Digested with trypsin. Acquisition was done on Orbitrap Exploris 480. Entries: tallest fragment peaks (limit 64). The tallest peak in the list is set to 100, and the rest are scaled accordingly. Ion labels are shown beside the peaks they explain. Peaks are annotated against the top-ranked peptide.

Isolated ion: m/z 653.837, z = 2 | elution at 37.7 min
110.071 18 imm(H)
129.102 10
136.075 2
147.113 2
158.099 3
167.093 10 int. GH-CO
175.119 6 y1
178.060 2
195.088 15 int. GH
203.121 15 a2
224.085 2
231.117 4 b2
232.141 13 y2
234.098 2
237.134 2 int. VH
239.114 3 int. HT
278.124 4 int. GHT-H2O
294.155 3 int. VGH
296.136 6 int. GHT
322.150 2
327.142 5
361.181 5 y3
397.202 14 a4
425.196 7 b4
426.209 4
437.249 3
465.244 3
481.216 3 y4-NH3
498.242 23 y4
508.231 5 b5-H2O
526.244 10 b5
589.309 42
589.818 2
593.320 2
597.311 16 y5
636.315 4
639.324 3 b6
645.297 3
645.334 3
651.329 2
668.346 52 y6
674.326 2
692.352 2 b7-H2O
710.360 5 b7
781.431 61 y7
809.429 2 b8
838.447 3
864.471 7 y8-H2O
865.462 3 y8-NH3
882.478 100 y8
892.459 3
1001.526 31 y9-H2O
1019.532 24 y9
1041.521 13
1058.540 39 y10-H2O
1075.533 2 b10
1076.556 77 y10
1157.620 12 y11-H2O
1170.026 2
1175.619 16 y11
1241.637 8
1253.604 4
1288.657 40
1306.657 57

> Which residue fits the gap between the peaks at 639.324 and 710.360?
gap=71.036; residue=alanine (A); residue mass=71.037

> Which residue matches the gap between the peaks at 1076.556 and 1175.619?
The interval measures 99.063 and matches valine (V), residue mass 99.068.

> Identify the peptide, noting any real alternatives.
1. MVGHTIAVHEGR (confidence 0.99)